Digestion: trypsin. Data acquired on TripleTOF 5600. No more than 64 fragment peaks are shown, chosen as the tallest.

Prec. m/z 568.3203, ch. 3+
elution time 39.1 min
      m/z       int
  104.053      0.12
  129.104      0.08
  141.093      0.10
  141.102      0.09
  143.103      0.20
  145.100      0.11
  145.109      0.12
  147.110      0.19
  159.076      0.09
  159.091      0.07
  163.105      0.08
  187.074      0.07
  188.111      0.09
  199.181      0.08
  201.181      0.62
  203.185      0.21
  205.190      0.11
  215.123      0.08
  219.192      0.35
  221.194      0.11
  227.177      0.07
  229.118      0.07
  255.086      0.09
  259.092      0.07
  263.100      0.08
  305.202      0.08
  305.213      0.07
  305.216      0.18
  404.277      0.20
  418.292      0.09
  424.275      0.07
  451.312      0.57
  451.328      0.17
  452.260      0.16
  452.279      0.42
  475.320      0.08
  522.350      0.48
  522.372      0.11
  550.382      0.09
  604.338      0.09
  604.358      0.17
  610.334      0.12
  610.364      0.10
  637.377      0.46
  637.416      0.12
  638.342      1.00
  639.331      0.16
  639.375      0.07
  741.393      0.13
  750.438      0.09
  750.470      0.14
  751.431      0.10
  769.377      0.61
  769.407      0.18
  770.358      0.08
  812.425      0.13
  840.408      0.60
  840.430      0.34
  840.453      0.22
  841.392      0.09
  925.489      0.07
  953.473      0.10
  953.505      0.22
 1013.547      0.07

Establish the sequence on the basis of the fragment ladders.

The precursor m/z of 568.3203 at charge 3+ translates to a neutral mass of 1701.939 Da.

Beginning at water plus a proton (19.018), read the y ions from the C-terminus:
y1 451.312: +432.294 = K(+304.21)
y2 522.350: +71.038 = A
y3 637.377: +115.027 = D
y4 750.470: +113.093 = L/I
Difference between MH+ and the last y ion: 952.48 = an unread stretch

b series, N-terminal residue first, counted from a proton (1.007):
b1 452.279: +451.272 = F with the terminal +304.21
b(n) 638.342: +186.063 = a gap consistent with W, or A + D, or E + G
b(n) 769.377: +131.035 = M
b(n) 840.430: +71.053 = A
b(n) 953.505: +113.075 = L/I

So far the sequence reads (+304.21)-F<gap 186.063>MALLDAK(+304.21), with masses in place of the unread parts. L is written for L/I.

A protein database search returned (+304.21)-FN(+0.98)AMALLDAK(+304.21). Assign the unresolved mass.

N(+0.98)A accounts for the 186.063 gap (calc. 186.064).
Peptide mass: 1701.959 Da (calculated).

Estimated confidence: 95%
Peak assignments:
mz,ion
638.342,b3
769.377,b4
451.312,y1
522.350,y2
637.377,y3
452.279,b1
840.430,b5
953.505,b6
750.470,y4
812.425,a5
104.053,imm(M)
305.213,intact tag